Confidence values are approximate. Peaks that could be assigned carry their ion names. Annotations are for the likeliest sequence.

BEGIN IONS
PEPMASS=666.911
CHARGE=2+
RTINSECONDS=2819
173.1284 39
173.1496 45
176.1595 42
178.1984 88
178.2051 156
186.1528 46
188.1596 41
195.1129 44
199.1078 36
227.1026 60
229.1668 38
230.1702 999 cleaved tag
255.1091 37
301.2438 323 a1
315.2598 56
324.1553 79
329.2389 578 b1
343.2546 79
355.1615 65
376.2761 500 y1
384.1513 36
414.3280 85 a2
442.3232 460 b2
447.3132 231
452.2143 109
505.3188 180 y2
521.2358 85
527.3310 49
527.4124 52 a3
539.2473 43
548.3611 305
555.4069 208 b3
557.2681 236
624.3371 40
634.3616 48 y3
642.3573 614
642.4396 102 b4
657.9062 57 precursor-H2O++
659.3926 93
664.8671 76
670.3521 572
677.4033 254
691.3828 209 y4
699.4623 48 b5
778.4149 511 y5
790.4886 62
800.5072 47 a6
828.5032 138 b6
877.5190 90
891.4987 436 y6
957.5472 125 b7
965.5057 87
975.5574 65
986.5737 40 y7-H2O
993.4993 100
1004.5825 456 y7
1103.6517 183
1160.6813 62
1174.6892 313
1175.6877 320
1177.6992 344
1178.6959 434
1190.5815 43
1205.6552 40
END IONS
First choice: [TMT6plex]-VIISGEEK[TMT6plex]
ID confidence: very strong, 99%
Runners-up: n/a
Modified residues: a TMT 6/10/11-plex tag on the N-terminus and a TMT 6/10/11-plex tag on K8
Elemental formula: C54[13C]8H107N11[15N]2O18
Theoretical neutral mass: 1331.8066 Da
Intensity explained: 49%
Bonds covered: 7 of 7
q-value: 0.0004
From protein: AMP deaminase 2 (Ampd2, Q9DBT5)
Measured neutral mass: 1331.807 Da
Stretches of unproven order: none

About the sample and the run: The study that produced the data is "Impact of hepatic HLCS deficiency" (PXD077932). The sample analysed here came from Mus musculus. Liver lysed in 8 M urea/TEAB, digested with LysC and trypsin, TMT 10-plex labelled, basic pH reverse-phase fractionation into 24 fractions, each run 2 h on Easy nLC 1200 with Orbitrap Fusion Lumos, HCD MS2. The sample: run type: fraction series; material: liver; genotype: Hlcs floxed; time: 24 h fasted; tmt mix: eGFP-injected control and iCre-injected Hlcs liver knockout; fraction: 5. enzyme=trypsin. The spectra come from Orbitrap Fusion Lumos, and fragmentation was by HCD.